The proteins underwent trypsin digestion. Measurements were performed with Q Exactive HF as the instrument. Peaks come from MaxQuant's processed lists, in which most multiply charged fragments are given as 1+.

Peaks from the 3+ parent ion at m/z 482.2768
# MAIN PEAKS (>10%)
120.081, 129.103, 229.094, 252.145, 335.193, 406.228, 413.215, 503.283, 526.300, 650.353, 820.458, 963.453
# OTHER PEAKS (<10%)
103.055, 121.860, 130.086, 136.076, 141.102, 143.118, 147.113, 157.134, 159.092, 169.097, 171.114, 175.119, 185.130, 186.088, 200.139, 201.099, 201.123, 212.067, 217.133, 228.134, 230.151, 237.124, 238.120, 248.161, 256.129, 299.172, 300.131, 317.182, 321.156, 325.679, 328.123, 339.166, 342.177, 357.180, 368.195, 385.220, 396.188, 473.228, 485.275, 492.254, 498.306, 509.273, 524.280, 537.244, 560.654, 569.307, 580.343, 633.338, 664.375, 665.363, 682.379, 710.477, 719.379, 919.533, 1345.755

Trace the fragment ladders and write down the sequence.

The neutral mass of the precursor (m/z 482.2768, 3+) is 1443.809 Da.

The y series goes from the C-terminus, and its starting value is water plus a proton (19.018):
y1 147.113: +128.095 = K
y2 248.161: +101.048 = T
y3 335.193: +87.032 = S
y4 406.228: +71.035 = A
y5 503.283: +97.055 = P
y6 650.353: +147.070 = F
y8 820.458: +170.105 = maybe A + V, or G + L/I; order not shown
y9 919.533: +99.075 = V
The last y ion falls 525.28 short of MH+, which corresponds to a gap, not read here

Reading from the N-terminal end, the b series starts at a proton (1.007):
b2 185.130: +184.123 = maybe A + L/I; order not shown
b3 299.172: +114.042 = N
b4 413.215: +114.043 = N
b5 526.300: +113.085 = L/I

Partial sequence: [gap 184.123]NNLV[gap 170.105]FPASTK. Read L as L or I.

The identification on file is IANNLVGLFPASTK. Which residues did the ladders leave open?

The gap of 184.123 is IA, calculated 184.121.
The gap of 170.105 is GL, calculated 170.106.
Peptide mass: 1443.809 Da (calculated).

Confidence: firm
Ion assignments:
m/z 120.08: imm(F)
m/z 129.10: y1-H2O+
m/z 130.09: y1-NH3+
m/z 141.10: int(PA-CO)
m/z 143.12: int(GL-CO)
m/z 147.11: y1+
m/z 157.13: a2+
m/z 159.09: y3-H2O++
m/z 169.10: int(PA)
m/z 171.11: int(GL)
m/z 185.13: b2+
m/z 186.09: int(AN)
m/z 200.14: int(NL-CO)
m/z 201.10: int(NN-CO)
m/z 228.13: int(NL)
m/z 229.09: int(NN)
m/z 230.15: y2-H2O+
m/z 238.12: int(PAS-H2O)
m/z 248.16: y2+
m/z 252.15: y5++
m/z 256.13: int(PAS)
m/z 299.17: b3+
m/z 300.13: int(ANN)
m/z 317.18: y3-H2O+
m/z 325.68: y6++
m/z 335.19: y3+
m/z 342.18: int(NNL)
m/z 357.18: int(PAST)
m/z 385.22: a4+
m/z 396.19: b4-NH3+
m/z 406.23: y4+
m/z 413.22: b4+
m/z 485.28: y5-H2O+
m/z 498.31: a5+
m/z 503.28: y5+
m/z 509.27: b5-NH3+
m/z 526.30: b5+
m/z 650.35: y6+
m/z 664.38: b7-H2O+
m/z 665.36: b7-NH3+
m/z 820.46: y8+
m/z 919.53: y9+